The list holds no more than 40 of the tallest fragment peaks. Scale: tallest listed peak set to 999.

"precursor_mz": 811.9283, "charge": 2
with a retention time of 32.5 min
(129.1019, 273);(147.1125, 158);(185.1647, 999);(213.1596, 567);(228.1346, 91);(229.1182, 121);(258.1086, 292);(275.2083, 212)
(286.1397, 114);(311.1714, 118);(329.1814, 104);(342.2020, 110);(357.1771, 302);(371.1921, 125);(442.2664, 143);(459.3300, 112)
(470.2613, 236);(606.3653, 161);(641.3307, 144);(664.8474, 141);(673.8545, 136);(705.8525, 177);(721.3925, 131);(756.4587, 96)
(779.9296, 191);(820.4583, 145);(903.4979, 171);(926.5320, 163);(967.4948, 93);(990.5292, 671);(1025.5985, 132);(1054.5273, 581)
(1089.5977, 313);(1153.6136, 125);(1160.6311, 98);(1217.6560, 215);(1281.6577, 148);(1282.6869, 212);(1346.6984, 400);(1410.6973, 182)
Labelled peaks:
147.1125,y1
275.2083,y2
459.3300,y4
606.3653,y5
721.3925,y6
820.4583,y7
967.4948,y8
1054.5273,y9
1281.6577,y12
641.3307,y12++
1410.6973,y13
705.8525,y13++
213.1596,b2
342.2020,b3
470.2613,b5
129.1019,y1-H2O
756.4587,y7-CH4SO
903.4979,y8-CH4SO
990.5292,y9-CH4SO
1089.5977,y10-CH4SO
1160.6311,y11-CH4SO
1217.6560,y12-CH4SO
1346.6984,y13-CH4SO
673.8545,y13-CH4SO++
185.1647,a2
442.2664,a5
779.9296,parent-CH4SO++
228.1346,GAV internal
229.1182,VE internal
258.1086,EGA internal
286.1397,VEG internal
357.1771,VEGA internal
Best candidate: IVEGAVSM(+15.99)VDM(+15.99)ALKK
Certainty: 0.99
Calculated mass: 1621.8419 Da; Precursor mass error: +0.1 ppm; Explained intensity: 87%; Cleavages seen: 11 of 14; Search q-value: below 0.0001; Stretches of unproven order: I1-V2, G4-A5, A12-L13

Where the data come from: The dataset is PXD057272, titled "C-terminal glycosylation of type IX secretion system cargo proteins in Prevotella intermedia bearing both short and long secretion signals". Source species: Prevotella intermedia ATCC 25611 = DSM 20706. Conditions of this sample: strain: ATCC 25611; medium: brain-heart infusion and tryptic soy broth with hemin, vitamin K and cysteine; time: 24 h growth. Proteolytic enzyme: trypsin. Instrument used: Orbitrap Fusion Lumos.